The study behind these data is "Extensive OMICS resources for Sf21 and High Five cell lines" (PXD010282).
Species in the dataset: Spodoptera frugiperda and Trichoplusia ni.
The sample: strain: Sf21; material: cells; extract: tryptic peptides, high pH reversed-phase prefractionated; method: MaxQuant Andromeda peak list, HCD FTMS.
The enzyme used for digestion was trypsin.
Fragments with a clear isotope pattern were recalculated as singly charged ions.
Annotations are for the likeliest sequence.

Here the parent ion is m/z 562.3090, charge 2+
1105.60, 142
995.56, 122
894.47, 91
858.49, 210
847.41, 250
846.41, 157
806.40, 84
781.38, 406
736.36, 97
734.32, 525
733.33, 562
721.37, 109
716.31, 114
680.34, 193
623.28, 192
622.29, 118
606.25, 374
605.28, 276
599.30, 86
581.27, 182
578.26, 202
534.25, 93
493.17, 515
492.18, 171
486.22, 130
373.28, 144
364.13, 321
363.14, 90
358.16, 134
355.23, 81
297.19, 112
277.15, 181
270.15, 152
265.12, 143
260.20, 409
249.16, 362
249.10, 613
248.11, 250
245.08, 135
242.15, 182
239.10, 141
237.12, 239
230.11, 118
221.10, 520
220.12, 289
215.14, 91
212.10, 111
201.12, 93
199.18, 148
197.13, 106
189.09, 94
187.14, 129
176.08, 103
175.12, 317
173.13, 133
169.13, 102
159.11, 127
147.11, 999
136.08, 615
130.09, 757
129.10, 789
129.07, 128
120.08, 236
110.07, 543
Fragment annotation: 147.11 y1 +K | 260.20 y2 +L | 373.28 y3 +L | 858.49 y7 | 995.56 y8 +H | 623.28 b5 | 129.10 y1-H2O | 130.09 y1-NH3 | 248.11 b2-H2O | 249.10 b2-NH3 | 363.14 b3-H2O | 364.13 b3-NH3 | 492.18 b4-H2O | 493.17 b4-NH3 | 606.25 b5-NH3 | 733.33 b6-H2O | 734.32 b6-NH3 | 846.41 b7-H2O | 242.15 int IQ | 245.08 int DE | 355.23 int IQL | 358.16 int DEI | 486.22 int DEIQ | 110.07 H immonium
Matches:
1. QHDEIQLLK, probability 0.99
PTMs: none
Theoretical neutral mass: 1122.6033 Da
Explained intensity: 54%
Source protein: Protein phosphatase 1 regulatory subunit 21 (LOC118275637, A0A2H1WQV2)
Protein positions: 419-427
Species: Spodoptera frugiperda
Precursor neutral mass: 1122.603 Da
Residues the ladder does not order: D3-I5